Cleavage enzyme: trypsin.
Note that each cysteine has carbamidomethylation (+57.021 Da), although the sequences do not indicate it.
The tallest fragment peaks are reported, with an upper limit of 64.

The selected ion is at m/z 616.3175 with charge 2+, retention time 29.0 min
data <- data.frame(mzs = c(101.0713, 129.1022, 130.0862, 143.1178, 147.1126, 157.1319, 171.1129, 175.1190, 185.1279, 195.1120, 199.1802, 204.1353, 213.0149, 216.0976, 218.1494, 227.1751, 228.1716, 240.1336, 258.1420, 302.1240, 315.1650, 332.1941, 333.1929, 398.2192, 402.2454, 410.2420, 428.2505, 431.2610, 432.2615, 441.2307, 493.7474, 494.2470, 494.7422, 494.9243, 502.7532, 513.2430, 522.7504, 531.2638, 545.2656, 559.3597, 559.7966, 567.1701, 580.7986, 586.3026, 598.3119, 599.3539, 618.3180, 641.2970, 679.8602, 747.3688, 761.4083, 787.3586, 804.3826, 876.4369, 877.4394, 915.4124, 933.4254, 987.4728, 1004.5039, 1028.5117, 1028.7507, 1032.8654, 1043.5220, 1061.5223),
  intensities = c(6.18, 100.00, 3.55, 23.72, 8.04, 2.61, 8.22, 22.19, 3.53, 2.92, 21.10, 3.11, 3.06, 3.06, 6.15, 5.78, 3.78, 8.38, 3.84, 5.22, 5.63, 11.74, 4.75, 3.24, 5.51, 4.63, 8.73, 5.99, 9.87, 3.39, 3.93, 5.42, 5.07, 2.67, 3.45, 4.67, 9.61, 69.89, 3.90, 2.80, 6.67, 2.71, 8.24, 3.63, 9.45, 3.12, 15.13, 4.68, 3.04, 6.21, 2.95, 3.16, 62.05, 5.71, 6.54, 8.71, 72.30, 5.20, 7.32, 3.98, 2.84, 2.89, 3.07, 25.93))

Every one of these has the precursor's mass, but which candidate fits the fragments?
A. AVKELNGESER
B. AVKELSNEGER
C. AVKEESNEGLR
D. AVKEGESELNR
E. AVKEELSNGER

Choice D (AVKEGESELNR).

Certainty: 99%
Fragment annotation:
a2	143.12
b2	171.11
y1	175.12
VK internal	228.17
KEG internal	315.17
y3	402.25
b4-H2O	410.24
b4	428.25
y9-NH3^2	522.75
y9^2	531.26
y10^2	580.80
y5	618.32
y6	747.37
y7-NH3	787.36
y7	804.38
y8-H2O	915.41
y8	933.43
y9	1061.52